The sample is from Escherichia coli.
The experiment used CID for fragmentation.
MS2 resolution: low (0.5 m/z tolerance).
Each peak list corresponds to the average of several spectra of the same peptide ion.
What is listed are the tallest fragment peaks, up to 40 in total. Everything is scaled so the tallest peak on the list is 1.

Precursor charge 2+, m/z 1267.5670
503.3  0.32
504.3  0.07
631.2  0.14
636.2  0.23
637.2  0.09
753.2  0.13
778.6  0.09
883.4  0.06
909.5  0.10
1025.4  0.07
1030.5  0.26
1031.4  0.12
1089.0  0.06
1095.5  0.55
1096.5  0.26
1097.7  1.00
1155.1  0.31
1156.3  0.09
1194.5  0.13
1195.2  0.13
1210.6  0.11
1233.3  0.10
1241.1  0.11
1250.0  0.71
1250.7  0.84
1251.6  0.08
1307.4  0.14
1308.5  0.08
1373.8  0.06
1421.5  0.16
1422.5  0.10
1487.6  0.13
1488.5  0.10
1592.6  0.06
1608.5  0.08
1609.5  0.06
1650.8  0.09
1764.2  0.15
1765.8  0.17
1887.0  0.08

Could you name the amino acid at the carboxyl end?
That is lysine (K).

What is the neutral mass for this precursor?
Result 2533.119 Da; calc: (m/z − 1.00728) × 2.

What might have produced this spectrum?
{"QPDGSWVNYNYDWMFKPGAMK": "99%"}

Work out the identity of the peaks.
503.3 [y5], 504.3 [y5 13C], 631.2 [y6], 753.2 [b7-NH3], 778.6 [y7], 909.5 [y8], 1025.4 [y16 2+], 1030.5 [b9-NH3], 1031.4 [b9-NH3 13C], 1095.5 [y9], 1096.5 [y9 13C], 1097.7 [y18 2+], 1155.1 [y19 2+], 1194.5 [b20 2+ or y20-H2O 2+], 1210.6 [y10], 1373.8 [y11], 1421.5 [b12-H2O], 1422.5 [b12-H2O 13C], 1487.6 [y12], 1488.5 [y12 13C], 1608.5 [b13-NH3], 1609.5 [b13-NH3 13C], 1650.8 [y13]

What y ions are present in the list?
y5, y6, y7, y8, y9, y10, y11, y12, y13, y16, y18 and y19.

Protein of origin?
Glycerophosphodiester phosphodiesterase, periplasmic (glpQ, P09394), residues 248 to 268.